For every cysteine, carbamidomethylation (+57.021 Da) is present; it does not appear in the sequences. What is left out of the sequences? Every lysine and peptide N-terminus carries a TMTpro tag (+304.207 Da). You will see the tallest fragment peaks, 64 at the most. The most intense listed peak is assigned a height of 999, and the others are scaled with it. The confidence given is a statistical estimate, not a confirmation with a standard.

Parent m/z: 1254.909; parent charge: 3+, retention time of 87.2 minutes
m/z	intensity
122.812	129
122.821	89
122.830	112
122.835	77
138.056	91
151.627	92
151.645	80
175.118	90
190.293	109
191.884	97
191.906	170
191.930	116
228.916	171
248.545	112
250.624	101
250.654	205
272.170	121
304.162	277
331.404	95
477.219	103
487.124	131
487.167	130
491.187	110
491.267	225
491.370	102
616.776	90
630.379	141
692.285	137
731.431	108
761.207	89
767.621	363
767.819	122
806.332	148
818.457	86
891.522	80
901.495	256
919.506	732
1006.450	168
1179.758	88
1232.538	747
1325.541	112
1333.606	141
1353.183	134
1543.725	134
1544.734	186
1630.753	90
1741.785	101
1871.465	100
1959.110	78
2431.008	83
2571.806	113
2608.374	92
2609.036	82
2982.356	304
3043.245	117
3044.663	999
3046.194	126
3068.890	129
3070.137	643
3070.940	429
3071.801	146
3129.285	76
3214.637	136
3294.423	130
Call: M(+15.99)ELTST(+79.97)PSQESAGGDLQSPLTPESINGTDDER [low] or M(+15.99)ELTS(+79.97)TPSQESAGGDLQSPLTPESINGTDDER [very low] or M(+15.99)ELT(+79.97)STPSQESAGGDLQSPLTPESINGTDDER [very low]
The peaks do not settle the modification site.
Measured neutral mass: 3761.705 Da
Peak assignments under the best match:
122.812	129	?
122.821	89	?
122.830	112	?
122.835	77	?
138.056	91	?
151.627	92	?
151.645	80	?
175.118	90	y_1
190.293	109	?
191.884	97	?
191.906	170	?
191.930	116	?
228.916	171	?
248.545	112	?
250.624	101	?
250.654	205	?
272.170	121	?
304.162	277	y_2
331.404	95	?
477.219	103	?
487.124	131	?
487.167	130	?
491.187	110	?
491.267	225	?
491.370	102	?
616.776	90	y_11^2
630.379	141	b_3-CH4SO
692.285	137	y_6
731.431	108	b_4-CH4SO
761.207	89	?
767.621	363	?
767.819	122	?
806.332	148	y_7
818.457	86	b_5-CH4SO
891.522	80	?
901.495	256	?
919.506	732	?
1006.450	168	y_9
1179.758	88	?
1232.538	747	y_11
1325.541	112	?
1333.606	141	y_12
1353.183	134	?
1543.725	134	y_14
1544.734	186	y_14+i
1630.753	90	y_15
1741.785	101	y_16-NH3
1871.465	100	?
1959.110	78	?
2431.008	83	?
2571.806	113	?
2608.374	92	?
2609.036	82	?
2982.356	304	?
3043.245	117	?
3044.663	999	?
3046.194	126	?
3068.890	129	?
3070.137	643	?
3070.940	429	?
3071.801	146	?
3129.285	76	?
3214.637	136	?
3294.423	130	y_31-NH3

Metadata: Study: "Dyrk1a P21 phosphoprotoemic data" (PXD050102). Sampled organism(s): Mus musculus. Digestion was done with trypsin. Instrument and fragmentation method: Orbitrap Fusion, HCD.